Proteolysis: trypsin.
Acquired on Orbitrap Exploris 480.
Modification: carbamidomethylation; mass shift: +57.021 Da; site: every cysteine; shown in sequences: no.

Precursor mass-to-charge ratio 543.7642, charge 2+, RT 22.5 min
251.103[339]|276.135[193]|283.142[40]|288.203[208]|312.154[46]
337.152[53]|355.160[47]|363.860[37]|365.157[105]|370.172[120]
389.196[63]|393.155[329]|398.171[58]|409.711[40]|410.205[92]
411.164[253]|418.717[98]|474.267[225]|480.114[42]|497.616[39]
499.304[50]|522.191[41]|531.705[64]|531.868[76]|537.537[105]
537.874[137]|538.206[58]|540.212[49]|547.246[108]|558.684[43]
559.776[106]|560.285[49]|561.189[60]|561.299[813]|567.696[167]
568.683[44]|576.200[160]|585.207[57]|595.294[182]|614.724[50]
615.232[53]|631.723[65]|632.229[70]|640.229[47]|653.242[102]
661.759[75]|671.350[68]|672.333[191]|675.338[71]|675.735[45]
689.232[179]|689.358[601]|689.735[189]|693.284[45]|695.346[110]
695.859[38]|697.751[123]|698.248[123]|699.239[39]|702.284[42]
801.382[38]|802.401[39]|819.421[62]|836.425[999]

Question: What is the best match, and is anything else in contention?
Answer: SYFQSGELR
Estimated probability: 99%

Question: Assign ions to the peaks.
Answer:
- b(2), 251.103
- int. FQ, 276.135
- y(2), 288.203
- b(3), 398.171
- y(7)-H2O^2+, 409.711
- y(7)-NH3^2+, 410.205
- y(7)^2+, 418.717
- y(4), 474.267
- y(5), 561.299
- y(6)-H2O, 671.350
- y(6)-NH3, 672.333
- y(6), 689.358
- y(7), 836.425

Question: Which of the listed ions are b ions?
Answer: b2 and b3.

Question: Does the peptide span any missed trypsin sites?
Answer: It has none.

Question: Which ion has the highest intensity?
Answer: The ion observed at m/z 836.425 is y(7). It represents the last 7 residues (FQSGELR), charge 1+.

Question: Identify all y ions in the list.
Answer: y2, y4, y5, y6 and y7.